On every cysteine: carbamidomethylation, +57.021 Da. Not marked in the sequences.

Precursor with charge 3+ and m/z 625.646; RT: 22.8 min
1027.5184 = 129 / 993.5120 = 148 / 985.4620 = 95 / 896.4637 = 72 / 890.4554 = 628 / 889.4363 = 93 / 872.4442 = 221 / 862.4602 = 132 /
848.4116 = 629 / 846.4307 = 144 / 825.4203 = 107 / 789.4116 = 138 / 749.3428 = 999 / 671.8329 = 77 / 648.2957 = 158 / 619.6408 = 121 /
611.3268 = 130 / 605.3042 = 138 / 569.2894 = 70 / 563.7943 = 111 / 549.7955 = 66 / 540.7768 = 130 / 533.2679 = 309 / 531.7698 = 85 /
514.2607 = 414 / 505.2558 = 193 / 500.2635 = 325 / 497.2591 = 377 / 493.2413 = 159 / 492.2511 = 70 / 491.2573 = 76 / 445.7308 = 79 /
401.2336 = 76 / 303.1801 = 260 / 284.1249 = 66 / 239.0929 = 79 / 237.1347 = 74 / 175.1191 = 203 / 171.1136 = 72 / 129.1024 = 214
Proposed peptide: LMRPGAYTHVTDTEQR
Posterior probability: 0.99
Mods: none; Monoisotopic mass: 1873.9105 Da; Intensity explained: 68%; Bonds covered: 9 of 15; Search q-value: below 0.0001; Order not shown by the fragments: L1-R3, P4-Y7, T13-E14
Peak identities: 175.1191 = y1, 237.1347 = int. HV, 303.1801 = y2, 401.2336 = b3, 445.7308 = b8^2, 493.2413 = y8^2, 505.2558 = b9-H2O^2, 514.2607 = b9^2, 533.2679 = y4, 563.7943 = b10^2, 619.6408 = precursor-H2O^3, 648.2957 = y5, 671.8329 = b12^2, 749.3428 = y6, 789.4116 = b7, 848.4116 = y7, 862.4602 = a8, 872.4442 = b8-H2O, 890.4554 = b8, 985.4620 = y8, 1027.5184 = b9
Probable co-eluting peptide: IGSPADVHAVER [z=2] - 171.1136 = b2, 611.3268 = y5, 825.4203 = y7, 896.4637 = y8, 993.5120 = y9

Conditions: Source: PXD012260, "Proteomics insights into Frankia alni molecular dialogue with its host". The sample material stems from Frankia alni ACN14a. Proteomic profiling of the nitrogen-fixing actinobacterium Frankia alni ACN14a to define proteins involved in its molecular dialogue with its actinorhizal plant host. Sample details: strain: ACN14a. The enzyme used for digestion was trypsin. Which instrument? Q Exactive.